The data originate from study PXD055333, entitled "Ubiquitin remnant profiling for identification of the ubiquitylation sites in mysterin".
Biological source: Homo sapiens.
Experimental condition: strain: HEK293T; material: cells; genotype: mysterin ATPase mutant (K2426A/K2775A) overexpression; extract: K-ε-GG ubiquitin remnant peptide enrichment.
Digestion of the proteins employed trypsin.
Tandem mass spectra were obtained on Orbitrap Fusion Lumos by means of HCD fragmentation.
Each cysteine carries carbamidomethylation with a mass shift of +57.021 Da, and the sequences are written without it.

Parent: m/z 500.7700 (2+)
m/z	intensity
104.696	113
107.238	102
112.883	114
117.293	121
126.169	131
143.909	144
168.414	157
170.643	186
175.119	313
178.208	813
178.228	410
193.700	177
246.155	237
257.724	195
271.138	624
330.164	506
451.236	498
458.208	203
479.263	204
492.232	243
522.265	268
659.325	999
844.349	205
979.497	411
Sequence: VK[GG]HFEAR
ID confidence: 99%
Modifications: a diglycine remnant of ubiquitin on K2 | Backbone bonds with an ion: 5 of 6 | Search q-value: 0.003 | Order not fixed by the main ion series: F4-E5
Ion assignments:
659.33 → y5
330.16 → y5++
451.24 → y6++
175.12 → y1
522.27 → y4
246.16 → y2